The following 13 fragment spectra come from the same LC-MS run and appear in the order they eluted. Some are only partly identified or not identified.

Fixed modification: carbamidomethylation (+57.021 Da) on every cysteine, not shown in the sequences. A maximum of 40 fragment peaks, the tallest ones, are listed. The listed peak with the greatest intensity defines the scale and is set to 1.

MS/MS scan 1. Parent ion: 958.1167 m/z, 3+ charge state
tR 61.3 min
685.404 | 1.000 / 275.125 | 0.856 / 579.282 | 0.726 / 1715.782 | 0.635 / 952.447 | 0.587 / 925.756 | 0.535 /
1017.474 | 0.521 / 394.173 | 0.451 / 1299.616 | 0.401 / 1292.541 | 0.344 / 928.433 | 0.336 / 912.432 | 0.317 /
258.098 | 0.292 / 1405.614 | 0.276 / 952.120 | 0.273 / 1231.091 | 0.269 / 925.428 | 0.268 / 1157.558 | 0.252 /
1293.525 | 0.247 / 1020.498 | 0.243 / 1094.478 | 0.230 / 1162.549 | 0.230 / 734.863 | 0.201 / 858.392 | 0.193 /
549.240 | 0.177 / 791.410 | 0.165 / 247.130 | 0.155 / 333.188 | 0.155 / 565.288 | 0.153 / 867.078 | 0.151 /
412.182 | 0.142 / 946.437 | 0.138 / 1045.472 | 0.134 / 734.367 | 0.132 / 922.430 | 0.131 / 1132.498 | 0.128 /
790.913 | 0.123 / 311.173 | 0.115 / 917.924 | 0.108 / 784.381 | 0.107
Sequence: LRCPQEGCGAAFSSLMGYQYHQRR
Chance of being right: 0.30
Marked peaks:
| m/z | ion |
|---|---|
| 784.381 | b(6) |
| 952.120 | p-H2O+++ |
| 952.447 | p-NH3+++ |

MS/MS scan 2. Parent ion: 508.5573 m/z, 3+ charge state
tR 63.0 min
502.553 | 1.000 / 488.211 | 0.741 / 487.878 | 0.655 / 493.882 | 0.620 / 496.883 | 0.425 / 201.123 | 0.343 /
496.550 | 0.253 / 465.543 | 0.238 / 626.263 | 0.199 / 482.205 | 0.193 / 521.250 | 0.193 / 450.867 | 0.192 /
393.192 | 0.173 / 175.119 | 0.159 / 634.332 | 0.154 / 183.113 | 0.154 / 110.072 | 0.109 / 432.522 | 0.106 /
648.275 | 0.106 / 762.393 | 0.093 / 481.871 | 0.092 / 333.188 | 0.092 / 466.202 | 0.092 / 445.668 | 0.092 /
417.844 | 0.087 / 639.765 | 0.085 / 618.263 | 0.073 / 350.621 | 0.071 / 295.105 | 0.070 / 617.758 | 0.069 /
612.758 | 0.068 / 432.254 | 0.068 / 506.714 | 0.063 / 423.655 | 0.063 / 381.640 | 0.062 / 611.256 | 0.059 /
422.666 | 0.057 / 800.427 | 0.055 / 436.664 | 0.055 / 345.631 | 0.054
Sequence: EVAGHTEQLQMSR plus a calcium ion in place of two protons (+37.947 Da), site not determined
Chance of being right: 0.90
Marked peaks:
| m/z | ion |
|---|---|
| 110.072 | immonium H |
| 175.119 | y(1) |
| 201.123 | a(2) |
| 381.640 | b(7)++ |
| 393.192 | y(3) |
| 432.522 | y(11)+++ |
| 436.664 | b(8)-H2O++ |
| 445.668 | b(8)++ |
| 465.543 | y(12)+++ |
| 502.553 | p-H2O+++ |
| 506.714 | y(8)-H2O++ |
| 521.250 | y(4) |
| 612.758 | y(10)++ |
| 634.332 | y(5) |
| 639.765 | y(11)-NH3++ |
| 648.275 | y(11)++ |
| 762.393 | y(6) |

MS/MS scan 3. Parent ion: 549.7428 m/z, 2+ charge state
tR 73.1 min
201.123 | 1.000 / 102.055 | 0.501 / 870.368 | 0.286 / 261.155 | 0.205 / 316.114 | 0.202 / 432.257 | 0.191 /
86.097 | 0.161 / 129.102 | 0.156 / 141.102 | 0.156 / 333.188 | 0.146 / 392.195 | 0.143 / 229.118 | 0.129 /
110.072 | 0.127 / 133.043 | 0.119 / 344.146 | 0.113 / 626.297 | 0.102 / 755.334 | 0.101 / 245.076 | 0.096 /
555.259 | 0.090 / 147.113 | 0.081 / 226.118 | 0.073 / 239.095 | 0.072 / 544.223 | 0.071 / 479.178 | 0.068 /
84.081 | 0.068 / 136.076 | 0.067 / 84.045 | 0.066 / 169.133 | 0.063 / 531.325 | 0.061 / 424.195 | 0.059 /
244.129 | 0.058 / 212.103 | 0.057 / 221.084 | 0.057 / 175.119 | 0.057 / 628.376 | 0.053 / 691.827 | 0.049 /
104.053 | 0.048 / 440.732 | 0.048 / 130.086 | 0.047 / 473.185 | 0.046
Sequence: no peptide assigned

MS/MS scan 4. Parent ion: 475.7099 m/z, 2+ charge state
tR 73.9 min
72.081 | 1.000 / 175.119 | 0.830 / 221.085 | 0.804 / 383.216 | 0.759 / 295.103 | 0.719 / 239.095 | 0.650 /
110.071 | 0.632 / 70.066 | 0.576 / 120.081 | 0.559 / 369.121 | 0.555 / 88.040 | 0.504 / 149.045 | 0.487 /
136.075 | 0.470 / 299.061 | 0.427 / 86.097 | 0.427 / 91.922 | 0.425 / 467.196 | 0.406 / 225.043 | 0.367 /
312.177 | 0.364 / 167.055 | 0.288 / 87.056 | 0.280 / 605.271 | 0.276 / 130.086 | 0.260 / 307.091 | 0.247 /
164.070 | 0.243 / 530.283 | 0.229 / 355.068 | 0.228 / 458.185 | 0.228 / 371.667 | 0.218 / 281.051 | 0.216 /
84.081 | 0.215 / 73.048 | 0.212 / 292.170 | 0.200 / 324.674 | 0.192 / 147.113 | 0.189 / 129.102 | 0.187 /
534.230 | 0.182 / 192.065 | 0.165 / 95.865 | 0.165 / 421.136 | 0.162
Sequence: [+27.9949]-YDNFAHR
Chance of being right: 0.90
Explained intensity: 39%
Marked peaks:
| m/z | ion |
|---|---|
| 87.056 | immonium N |
| 88.040 | immonium D |
| 110.071 | immonium H |
| 120.081 | immonium F |
| 136.075 | immonium Y |
| 164.070 | a(1) |
| 175.119 | y(1) |
| 192.065 | b(1) |
| 307.091 | b(2) |
| 312.177 | y(2) |
| 371.667 | y(6)-NH3++ |
| 383.216 | y(3) |
| 421.136 | b(3) |
| 467.196 | p-NH3++ |
| 530.283 | y(4) |

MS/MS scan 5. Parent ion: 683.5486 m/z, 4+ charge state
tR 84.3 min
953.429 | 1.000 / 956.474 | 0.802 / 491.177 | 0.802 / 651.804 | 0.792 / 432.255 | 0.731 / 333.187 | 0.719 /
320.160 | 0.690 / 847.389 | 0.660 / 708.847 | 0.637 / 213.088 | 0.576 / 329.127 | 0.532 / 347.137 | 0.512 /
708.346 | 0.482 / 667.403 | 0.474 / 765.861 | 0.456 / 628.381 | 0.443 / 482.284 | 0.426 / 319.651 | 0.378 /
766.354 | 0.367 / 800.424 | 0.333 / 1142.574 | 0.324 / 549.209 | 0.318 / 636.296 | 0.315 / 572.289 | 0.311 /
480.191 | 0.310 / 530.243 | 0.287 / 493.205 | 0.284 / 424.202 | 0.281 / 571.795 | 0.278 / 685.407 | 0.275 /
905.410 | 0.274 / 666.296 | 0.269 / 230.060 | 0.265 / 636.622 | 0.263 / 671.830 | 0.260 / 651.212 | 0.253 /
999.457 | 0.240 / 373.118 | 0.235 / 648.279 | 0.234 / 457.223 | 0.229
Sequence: [+27.9949]-YKCSVCPDYDLCSVCEGKGLHR
Chance of being right: 0.70
Lower-ranked matches: YK[+27.9949]CSVCPDYDLCSVCEGKGLHR [0.15]
The peaks do not settle the modification site.
Marked peaks (first sequence):
| m/z | ion |
|---|---|
| 213.088 | internal PD |
| 320.160 | b(2) |
| 329.127 | internal CSV-H2O |
| 347.137 | internal CSV |
| 373.118 | internal CPD |
| 480.191 | b(3) |
| 482.284 | y(4) |
| 491.177 | internal PDYD |
| 549.209 | b(4)-H2O |
| 571.795 | y(10)++ |
| 648.279 | b(5)-H2O |
| 651.804 | y(11)++ |
| 666.296 | b(5) |
| 667.403 | y(6) |
| 708.346 | y(12)++ |
| 708.847 | y(12)++ isotope |
| 765.861 | y(13)++ |
| 847.389 | y(14)++ |
| 953.429 | y(16)++ |
| 956.474 | y(8) |
| 1142.574 | y(10) |

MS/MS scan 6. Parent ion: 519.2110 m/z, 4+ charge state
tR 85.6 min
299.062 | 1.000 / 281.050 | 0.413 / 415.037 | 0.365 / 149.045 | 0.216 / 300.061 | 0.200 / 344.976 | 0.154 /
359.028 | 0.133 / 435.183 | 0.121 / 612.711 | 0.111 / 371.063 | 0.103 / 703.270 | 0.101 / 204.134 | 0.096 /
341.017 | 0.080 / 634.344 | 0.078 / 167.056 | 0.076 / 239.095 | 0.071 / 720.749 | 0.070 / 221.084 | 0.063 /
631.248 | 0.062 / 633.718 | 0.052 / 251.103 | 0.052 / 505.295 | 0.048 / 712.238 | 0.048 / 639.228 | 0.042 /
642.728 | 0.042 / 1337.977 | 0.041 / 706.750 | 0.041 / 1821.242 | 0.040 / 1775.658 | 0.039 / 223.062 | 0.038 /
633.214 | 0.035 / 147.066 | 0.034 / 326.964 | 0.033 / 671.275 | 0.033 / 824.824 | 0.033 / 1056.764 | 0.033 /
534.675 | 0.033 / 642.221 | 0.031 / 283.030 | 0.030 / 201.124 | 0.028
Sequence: FDYSGVGSSDGNSEESTLGK + a calcium ion in place of two protons (+37.947 Da) (site open)
Chance of being right: 0.40
Marked peaks:
| m/z | ion |
|---|---|
| 201.124 | y(4)-NH3++ |
| 204.134 | y(2) |
| 505.295 | y(5) |
| 631.248 | y(12)++ |
| 634.344 | y(6) |
| 703.270 | y(14)++ |
| 824.824 | y(17)++ |

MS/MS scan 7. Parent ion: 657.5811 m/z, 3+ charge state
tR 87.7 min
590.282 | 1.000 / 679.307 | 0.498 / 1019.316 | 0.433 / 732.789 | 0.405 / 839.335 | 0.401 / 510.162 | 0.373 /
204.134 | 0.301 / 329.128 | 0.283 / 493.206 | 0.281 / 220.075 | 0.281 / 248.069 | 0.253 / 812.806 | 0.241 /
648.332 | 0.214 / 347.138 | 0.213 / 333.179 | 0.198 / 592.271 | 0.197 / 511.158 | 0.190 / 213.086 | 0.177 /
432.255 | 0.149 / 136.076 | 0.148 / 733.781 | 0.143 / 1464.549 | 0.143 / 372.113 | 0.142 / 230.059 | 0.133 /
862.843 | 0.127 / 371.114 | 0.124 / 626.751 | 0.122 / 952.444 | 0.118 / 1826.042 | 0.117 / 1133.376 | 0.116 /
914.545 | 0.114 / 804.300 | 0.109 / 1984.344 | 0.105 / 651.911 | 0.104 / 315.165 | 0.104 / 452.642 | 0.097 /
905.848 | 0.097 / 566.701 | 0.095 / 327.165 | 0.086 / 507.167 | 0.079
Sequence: CSVCPDYDLCSVCEGK + a sodium ion in place of a proton (+21.982 Da) (site open)
Chance of being right: 0.90
Marked peaks:
| m/z | ion |
|---|---|
| 136.076 | immonium Y |
| 204.134 | y(2) |
| 220.075 | a(2) |
| 230.059 | b(2)-H2O |
| 248.069 | b(2) |
| 315.165 | y(3)-H2O |
| 329.128 | b(3)-H2O |
| 333.179 | y(3) |
| 347.138 | b(3) |
| 493.206 | y(4) |
| 507.167 | b(4) |
| 592.271 | y(5) |
| 651.911 | p-NH3+++ |
| 679.307 | y(6) |
| 732.789 | y(12)++ |
| 804.300 | y(13)-NH3++ |
| 812.806 | y(13)++ |
| 839.335 | y(7) |
| 905.848 | y(15)++ |
| 1019.316 | b(8) |

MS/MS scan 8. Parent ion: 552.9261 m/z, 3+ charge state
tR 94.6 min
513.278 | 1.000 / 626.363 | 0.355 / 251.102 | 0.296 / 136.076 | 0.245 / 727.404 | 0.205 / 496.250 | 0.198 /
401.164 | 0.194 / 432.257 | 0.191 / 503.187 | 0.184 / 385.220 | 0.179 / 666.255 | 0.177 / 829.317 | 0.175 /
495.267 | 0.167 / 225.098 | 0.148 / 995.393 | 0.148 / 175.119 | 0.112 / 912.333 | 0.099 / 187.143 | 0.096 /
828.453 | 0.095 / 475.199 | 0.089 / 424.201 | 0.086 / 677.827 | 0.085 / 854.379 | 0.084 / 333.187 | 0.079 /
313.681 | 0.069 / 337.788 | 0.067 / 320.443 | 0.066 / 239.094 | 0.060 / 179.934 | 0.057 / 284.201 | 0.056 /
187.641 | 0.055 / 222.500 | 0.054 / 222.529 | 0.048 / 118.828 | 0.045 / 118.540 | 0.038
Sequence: DYSHYYTTIQD[-18.0106]LR
Chance of being right: 0.90
Explained intensity: 68%
Marked peaks:
| m/z | ion |
|---|---|
| 136.076 | immonium Y |
| 175.119 | y(1) |
| 225.098 | internal SH |
| 251.102 | a(2) |
| 313.681 | y(5)++ |
| 385.220 | y(3) |
| 495.267 | y(4)-H2O |
| 496.250 | y(4)-NH3 |
| 503.187 | b(4) |
| 513.278 | y(4) |
| 626.363 | y(5) |
| 666.255 | b(5) |
| 727.404 | y(6) |
| 828.453 | y(7) |
| 829.317 | b(6) |

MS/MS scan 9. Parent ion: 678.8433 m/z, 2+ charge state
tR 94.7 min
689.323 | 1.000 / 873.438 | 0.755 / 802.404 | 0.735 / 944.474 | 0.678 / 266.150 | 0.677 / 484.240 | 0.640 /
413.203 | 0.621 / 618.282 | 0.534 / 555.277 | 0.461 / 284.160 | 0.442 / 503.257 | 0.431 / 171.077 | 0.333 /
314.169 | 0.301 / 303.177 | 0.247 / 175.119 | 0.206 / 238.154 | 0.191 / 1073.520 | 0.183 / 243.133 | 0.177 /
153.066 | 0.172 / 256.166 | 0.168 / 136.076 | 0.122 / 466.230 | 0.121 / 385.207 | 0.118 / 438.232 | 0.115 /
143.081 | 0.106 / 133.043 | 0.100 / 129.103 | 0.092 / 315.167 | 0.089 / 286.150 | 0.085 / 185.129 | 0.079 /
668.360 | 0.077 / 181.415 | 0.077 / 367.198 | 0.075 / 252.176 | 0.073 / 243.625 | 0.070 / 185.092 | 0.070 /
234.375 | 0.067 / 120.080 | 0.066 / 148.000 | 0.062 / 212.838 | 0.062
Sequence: AS[-18.0106]LETAIADAEQR
Chance of being right: 0.50
Lower-ranked matches: ASLE[-18.0106]TAIADAEQR [0.20]; ASLET[-18.0106]AIADAEQR [0.15]
The peaks do not settle the modification site.
Marked peaks (first sequence):
| m/z | ion |
|---|---|
| 175.119 | y(1) |
| 185.129 | internal AI |
| 243.133 | internal LE |
| 256.166 | internal AIA |
| 286.150 | y(2)-NH3 |
| 303.177 | y(2) |
| 413.203 | internal S[-18.0106]LET |
| 466.230 | b(5)-H2O |
| 484.240 | b(5) |
| 503.257 | y(4) |
| 555.277 | b(6) |
| 618.282 | y(5) |
| 668.360 | b(7) |
| 689.323 | y(6) |
| 802.404 | y(7) |
| 873.438 | y(8) |

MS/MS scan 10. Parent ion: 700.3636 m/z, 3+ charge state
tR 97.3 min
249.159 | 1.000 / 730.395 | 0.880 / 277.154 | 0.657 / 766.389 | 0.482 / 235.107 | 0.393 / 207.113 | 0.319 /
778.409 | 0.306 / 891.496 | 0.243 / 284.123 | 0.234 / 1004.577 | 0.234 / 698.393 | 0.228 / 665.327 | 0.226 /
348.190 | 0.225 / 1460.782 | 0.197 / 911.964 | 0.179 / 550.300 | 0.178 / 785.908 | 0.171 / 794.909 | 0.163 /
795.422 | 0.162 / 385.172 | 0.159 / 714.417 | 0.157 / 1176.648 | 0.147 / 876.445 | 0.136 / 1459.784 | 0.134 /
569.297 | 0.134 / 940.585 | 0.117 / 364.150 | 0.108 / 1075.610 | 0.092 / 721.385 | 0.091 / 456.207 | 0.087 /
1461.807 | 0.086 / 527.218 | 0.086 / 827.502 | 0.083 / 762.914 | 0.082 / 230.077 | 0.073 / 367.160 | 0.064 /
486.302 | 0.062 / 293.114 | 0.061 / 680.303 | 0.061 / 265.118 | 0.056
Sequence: LYAYEPADTALLLDNM[+15.9949]K[+14.0157]K
Chance of being right: 0.75
Lower-ranked matches: LYAYEPADTALLLDNM[+15.9949]KK[+14.0157] [0.05]; LYAYEPADTALLLD[+14.0157]NM[+15.9949]KK [0.05]
The peaks do not settle the modification site.
Marked peaks (first sequence):
| m/z | ion |
|---|---|
| 207.113 | internal YA-CO |
| 230.077 | internal DN |
| 235.107 | internal YA |
| 249.159 | a(2) |
| 265.118 | internal YE-CO |
| 277.154 | b(2) |
| 284.123 | internal PAD |
| 293.114 | internal YE |
| 348.190 | b(3) |
| 364.150 | internal AYE |
| 385.172 | internal PADT |
| 456.207 | internal PADTA |
| 486.302 | y(4)-CH4SO |
| 550.300 | y(4) |
| 665.327 | y(5) |
| 698.393 | y(13)-CH4SO++ |
| 714.417 | y(6)-CH4SO |
| 721.385 | y(13)-H2O++ |
| 730.395 | y(13)++ |
| 762.914 | y(14)-CH4SO++ |
| 778.409 | y(6) |
| 785.908 | y(14)-H2O++ |
| 794.909 | y(14)++ |
| 876.445 | y(15)++ |
| 891.496 | y(7) |
| 911.964 | y(16)++ |
| 940.585 | y(8)-CH4SO |
| 1004.577 | y(8) |
| 1075.610 | y(9) |
| 1176.648 | y(10) |
| 1459.784 | y(13) |
| 1460.782 | y(13) isotope |

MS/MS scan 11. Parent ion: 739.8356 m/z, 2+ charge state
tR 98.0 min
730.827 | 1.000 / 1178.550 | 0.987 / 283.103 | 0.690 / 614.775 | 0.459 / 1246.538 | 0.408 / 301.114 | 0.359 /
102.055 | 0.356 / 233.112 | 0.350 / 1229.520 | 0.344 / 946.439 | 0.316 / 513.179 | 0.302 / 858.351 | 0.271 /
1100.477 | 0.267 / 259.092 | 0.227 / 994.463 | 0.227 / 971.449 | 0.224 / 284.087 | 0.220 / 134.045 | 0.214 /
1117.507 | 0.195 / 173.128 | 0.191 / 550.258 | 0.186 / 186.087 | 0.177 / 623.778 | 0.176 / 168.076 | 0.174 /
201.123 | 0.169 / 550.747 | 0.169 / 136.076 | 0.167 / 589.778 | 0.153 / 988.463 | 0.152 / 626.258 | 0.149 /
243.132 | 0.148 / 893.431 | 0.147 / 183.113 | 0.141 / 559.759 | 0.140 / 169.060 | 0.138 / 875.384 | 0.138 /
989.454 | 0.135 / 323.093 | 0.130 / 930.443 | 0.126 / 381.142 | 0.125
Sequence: QGDPSTGPIIEEVD and a sodium ion in place of a proton (+21.982 Da), position not fixed by the fragments
Chance of being right: 0.90
Marked peaks:
| m/z | ion |
|---|---|
| 102.055 | immonium E |
| 134.045 | y(1) |
| 168.076 | b(2)-H2O |
| 169.060 | b(2)-NH3 |
| 186.087 | b(2) |
| 233.112 | y(2) |
| 283.103 | b(3)-H2O |
| 284.087 | b(3)-NH3 |
| 301.114 | b(3) |
| 381.142 | b(4)-NH3 |
| 513.179 | y(4) |
| 626.258 | y(5) |
| 730.827 | p-H2O++ |
| 893.431 | y(8) |
| 994.463 | y(9) |
| 1100.477 | b(11)-NH3 |
| 1117.507 | b(11) |
| 1178.550 | y(11) |
| 1229.520 | b(12)-NH3 |
| 1246.538 | b(12) |

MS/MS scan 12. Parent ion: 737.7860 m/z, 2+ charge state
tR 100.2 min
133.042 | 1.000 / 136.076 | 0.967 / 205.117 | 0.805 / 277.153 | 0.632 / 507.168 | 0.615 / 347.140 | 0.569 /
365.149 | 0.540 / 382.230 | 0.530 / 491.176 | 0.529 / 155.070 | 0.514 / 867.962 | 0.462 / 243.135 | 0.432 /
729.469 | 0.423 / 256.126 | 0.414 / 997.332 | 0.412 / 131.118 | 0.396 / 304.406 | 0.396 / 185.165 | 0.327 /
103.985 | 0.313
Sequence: CSVCPDYDLCSV
Chance of being right: 0.90
Explained intensity: 53%
Marked peaks:
| m/z | ion |
|---|---|
| 133.042 | a(1) |
| 136.076 | immonium Y |
| 205.117 | y(2) |
| 347.140 | b(3) |
| 365.149 | y(3) |
| 491.176 | internal PDYD |
| 507.168 | b(4) |
| 997.332 | b(8) |

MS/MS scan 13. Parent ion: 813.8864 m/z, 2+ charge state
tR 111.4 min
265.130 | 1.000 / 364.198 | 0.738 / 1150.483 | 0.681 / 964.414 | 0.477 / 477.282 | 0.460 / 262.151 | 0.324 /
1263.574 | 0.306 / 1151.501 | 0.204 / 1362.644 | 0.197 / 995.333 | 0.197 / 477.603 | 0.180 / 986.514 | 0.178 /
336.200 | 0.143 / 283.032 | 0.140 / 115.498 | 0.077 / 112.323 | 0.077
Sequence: [+27.9949]-VHVLWWNESADSR
Chance of being right: 0.40
Marked peaks:
| m/z | ion |
|---|---|
| 262.151 | y(2) |
| 265.130 | b(2) |
| 336.200 | a(3) |
| 364.198 | b(3) |
| 477.282 | b(4) |
| 964.414 | y(8) |
| 1150.483 | y(9) |
| 1263.574 | y(10) |
| 1362.644 | y(11) |

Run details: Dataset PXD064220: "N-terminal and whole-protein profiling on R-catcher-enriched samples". The sample comes from Homo sapiens. Proteins were subjected to digestion with trypsin. The mass spectrometer used was Q Exactive, with HCD as the fragmentation method.